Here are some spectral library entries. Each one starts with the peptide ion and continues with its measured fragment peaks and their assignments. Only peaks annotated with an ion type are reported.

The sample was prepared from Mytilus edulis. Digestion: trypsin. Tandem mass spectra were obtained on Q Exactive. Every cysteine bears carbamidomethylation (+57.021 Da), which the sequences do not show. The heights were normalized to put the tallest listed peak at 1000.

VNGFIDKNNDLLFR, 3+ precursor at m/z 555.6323
120.0804 -> I=992 <imm F>, 175.1182 -> I=775 <y1>, 319.1392 -> I=316 <internal NGF>
322.1855 -> I=311 <y2>, 435.2698 -> I=471 <y3>, 510.2823 -> I=211 <y8 2+>
548.3539 -> I=785 <y4>, 550.2607 -> I=207 <b10-H2O 2+>, 567.7974 -> I=269 <y9 2+>
663.3750 -> I=291 <y5>, 726.3759 -> I=278 <y12 2+>, 777.4283 -> I=377 <y6>
891.4639 -> I=1000 <y7>, 1019.5624 -> I=519 <y8>, 1134.5851 -> I=854 <y9>
Estimated probability: 0.99

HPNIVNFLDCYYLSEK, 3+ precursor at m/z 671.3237
147.1127 -> I=159 <y1>, 212.1029 -> I=134 <internal PN>, 235.1184 -> I=282 <b2>
276.0648 -> I=281 <internal DC>, 276.1538 -> I=104 <y2>, 296.1055 -> I=115 <internal CY-CO>
324.1011 -> I=116 <internal CY>, 325.1867 -> I=141 <internal PNI>, 331.1504 -> I=436 <b3-H2O>
363.1868 -> I=446 <y3>, 439.1283 -> I=259 <internal DCY>, 444.2343 -> I=134 <b4-H2O>
462.2460 -> I=401 <b4>, 476.2718 -> I=362 <y4>, 487.1622 -> I=141 <internal CYY>
561.3146 -> I=235 <b5>, 602.1883 -> I=142 <internal DCYY>, 639.3312 -> I=443 <y5>
657.3464 -> I=375 <b6-H2O>, 675.3571 -> I=1000 <b6>, 794.4305 -> I=182 <a7>
802.4001 -> I=324 <y6>, 804.4150 -> I=289 <b7-H2O>, 805.4063 -> I=171 <b7-NH3>
822.4236 -> I=742 <b7>, 962.4265 -> I=347 <y7>, 1077.4520 -> I=734 <y8>
1190.5380 -> I=162 <y9>
Estimated probability: 0.99